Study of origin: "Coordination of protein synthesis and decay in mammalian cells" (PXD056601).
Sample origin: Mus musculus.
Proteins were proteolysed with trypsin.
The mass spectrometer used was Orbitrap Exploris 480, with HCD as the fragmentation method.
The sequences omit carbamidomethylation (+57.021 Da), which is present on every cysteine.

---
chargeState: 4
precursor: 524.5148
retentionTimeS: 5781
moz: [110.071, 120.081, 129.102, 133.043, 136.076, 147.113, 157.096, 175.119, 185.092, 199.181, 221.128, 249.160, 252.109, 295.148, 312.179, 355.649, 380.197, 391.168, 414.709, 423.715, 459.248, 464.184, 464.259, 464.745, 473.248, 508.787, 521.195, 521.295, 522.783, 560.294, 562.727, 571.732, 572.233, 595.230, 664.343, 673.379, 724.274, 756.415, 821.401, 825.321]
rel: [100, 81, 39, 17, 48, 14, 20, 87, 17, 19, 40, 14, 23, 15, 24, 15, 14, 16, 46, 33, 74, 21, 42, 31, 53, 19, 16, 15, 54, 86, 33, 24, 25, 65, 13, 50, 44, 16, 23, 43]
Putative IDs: {"NHGVLHTSVVLLTEMCER": "99%"}
PTMs: only the fixed ones; Calculated mass: 2094.0350 Da; Backbone bonds with an ion: 9 of 17; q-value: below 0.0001; Protein match: AP-1 complex subunit gamma-1 (Ap1g1, P22892); Residues: 187-204; Taxon: Mus musculus; Order not shown by the fragments: N1-H2, G3-T7, M15-E17
Peaks accounted for: 175.12 (y1), 595.23 (y4), 724.27 (y5), 825.32 (y6), 252.11 (b2), 380.20 (b7++), 423.72 (b8++), 473.25 (b9++), 522.78 (b10++), 391.17 (b4-NH3), 414.71 (b8-H2O++), 129.10 (int(GV-CO)), 157.10 (int(GV)), 110.07 (H immonium), 133.04 (C(cam) immonium)